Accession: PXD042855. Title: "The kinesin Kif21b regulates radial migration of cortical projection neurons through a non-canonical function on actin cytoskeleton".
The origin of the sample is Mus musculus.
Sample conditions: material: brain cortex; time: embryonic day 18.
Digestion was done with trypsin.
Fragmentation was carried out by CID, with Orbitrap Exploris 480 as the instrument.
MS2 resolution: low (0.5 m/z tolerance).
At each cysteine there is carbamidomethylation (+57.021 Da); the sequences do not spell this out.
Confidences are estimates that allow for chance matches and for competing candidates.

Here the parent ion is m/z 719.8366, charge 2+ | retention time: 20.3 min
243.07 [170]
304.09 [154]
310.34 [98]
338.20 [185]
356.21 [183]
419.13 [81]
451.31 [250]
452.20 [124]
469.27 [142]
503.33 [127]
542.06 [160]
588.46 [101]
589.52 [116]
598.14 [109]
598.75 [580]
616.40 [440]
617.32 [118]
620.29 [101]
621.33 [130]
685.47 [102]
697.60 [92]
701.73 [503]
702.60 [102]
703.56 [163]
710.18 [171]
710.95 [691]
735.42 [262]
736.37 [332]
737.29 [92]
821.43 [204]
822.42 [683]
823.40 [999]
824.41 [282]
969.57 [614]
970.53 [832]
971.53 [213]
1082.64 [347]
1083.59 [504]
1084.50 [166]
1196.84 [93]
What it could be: {"ELILFSN[Deamidated]SDN[Deamidated]ER": 0.98}
Matched intensity: 65% | Cleavages seen: 8 of 11 | Neutral mass: 1437.659 Da | Order not fixed by the main ion series: E1-L2, S8-D9, E11-R12
Annotation:
  304.09 y2
  419.13 y3
  621.33 y5
  736.37 y6
  823.40 y7
  970.53 y8
  1083.59 y9
  1196.84 y10
  598.75 y10^2
  243.07 b2
  356.21 b3
  469.27 b4
  616.40 b5
  703.56 b6
  338.20 b3-H2O
  451.31 b4-H2O
  685.47 b6-H2O
  588.46 a5
  710.95 p-H2O^2
  617.32 b5 M+1
  737.29 y6 M+1
  824.41 y7 M+1
  971.53 y8 M+1
  1084.50 y9 M+1